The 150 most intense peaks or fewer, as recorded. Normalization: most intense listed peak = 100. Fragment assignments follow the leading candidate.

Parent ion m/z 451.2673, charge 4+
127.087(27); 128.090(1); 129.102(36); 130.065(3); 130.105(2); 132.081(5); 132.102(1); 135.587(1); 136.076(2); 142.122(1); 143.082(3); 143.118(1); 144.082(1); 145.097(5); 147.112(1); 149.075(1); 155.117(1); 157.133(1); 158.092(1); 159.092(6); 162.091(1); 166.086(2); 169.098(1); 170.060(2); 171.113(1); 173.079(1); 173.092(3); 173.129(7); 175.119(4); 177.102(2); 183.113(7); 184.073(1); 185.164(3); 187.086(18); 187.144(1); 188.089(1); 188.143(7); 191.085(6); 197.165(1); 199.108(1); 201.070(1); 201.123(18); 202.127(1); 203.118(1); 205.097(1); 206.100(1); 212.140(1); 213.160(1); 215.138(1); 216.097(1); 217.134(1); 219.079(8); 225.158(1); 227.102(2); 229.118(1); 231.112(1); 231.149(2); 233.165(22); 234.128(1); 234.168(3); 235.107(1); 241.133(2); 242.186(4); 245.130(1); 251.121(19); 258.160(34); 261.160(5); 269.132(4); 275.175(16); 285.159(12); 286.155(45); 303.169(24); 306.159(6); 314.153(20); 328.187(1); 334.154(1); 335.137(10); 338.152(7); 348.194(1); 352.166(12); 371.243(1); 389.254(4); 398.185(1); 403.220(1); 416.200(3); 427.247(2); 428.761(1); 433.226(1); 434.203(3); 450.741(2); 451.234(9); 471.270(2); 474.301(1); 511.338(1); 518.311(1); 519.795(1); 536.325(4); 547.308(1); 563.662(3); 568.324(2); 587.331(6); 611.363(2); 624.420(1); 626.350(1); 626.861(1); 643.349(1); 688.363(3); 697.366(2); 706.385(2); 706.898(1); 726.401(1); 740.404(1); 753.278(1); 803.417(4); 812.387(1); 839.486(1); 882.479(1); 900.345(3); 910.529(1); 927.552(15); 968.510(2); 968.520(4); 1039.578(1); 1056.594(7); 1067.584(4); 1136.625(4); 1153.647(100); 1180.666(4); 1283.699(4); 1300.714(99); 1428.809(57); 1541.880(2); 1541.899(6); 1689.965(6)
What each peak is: 175.119 y_1 +R, 587.331 y_5, 428.761 y_7++ +LR, 927.552 y_8 +A, 1056.594 y_9 +E, 1153.647 y_10 +P, 1300.714 y_11 +F, 1428.809 y_12 +K, 1541.899 y_13 +L, 563.662 y_14+++ +F, 261.160 b_2 +IF, 158.092 y_1-NH3, 726.401 y_6-NH3, 839.486 y_7-NH3, 910.529 y_8-NH3, 519.795 y_9-H2O++, 1136.625 y_10-NH3, 568.324 y_10-H2O++, 1283.699 y_11-NH3, 233.165 a_2, 169.098 internal PA, 199.108 internal PE-CO, 217.134 internal FP-CO, 227.102 internal PE, 242.186 internal LK, 245.130 internal FP, 389.254 internal FLK, 536.325 internal FLKF, 234.168 a_2 iso1
Rank 1: IFLKFPEALRPAFPR (almost certain)
Modified residues: none | Chemical formula: C89H136N22O18 | Calculated monoisotopic mass: 1801.0403 Da | Precursor error: -0.1 ppm | Share of listed intensity explained: 43% | Bond coverage: 10 of 14 | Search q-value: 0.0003 | Organism: Nematostella vectensis | Observed mass: 1801.040 Da | Stretches of unproven order: L9-R10, P11-P14

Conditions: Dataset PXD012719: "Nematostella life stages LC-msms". Derived from Nematostella vectensis. The proteins had been digested by trypsin. Measured on Q Exactive. These are deconvoluted peaks, so an ion of higher charge, the precursor included, can appear at its 1+ m/z.